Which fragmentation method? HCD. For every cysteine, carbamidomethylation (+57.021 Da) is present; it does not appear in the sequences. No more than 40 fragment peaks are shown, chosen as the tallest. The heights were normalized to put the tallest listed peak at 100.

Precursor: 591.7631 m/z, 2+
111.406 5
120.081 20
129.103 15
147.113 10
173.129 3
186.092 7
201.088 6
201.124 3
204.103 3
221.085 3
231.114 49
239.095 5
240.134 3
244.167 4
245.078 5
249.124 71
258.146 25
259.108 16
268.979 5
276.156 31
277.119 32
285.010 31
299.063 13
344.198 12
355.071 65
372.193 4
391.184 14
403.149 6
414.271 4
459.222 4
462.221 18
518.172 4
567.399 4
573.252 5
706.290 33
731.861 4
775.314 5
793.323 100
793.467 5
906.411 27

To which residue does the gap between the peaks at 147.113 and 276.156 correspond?
Measured gap 129.043 versus residue mass 129.043: a match to glutamate (E).

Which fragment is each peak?
147.113: y1; 276.156: y2; 391.184: y3; 462.221: y4; 706.290: y6; 793.323: y7; 906.411: y8; 277.119: b2; 129.103: y1-H2O; 258.146: y2-H2O; 573.252: y5-H2O; 775.314: y7-H2O; 259.108: b2-H2O; 372.193: b3-H2O; 459.222: b4-H2O; 249.124: a2; 173.129: internal IS-CO; 201.088: internal EA; 201.124: internal IS; 245.078: internal DE; 403.149: internal SDEA; 120.081: Imm-F

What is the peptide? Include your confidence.
EFISDEADEK
Posterior probability: 99%

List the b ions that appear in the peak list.
b2.

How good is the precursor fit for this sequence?
The calculated m/z comes out at 591.7617, for an error of +2.4 ppm.

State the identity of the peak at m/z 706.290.
m/z 706.290 is assigned as y6, that is, the last 6 residues (DEADEK), charge 1+.

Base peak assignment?
The ion observed at m/z 793.323 is y7. It represents the last 7 residues (SDEADEK), charge 1+.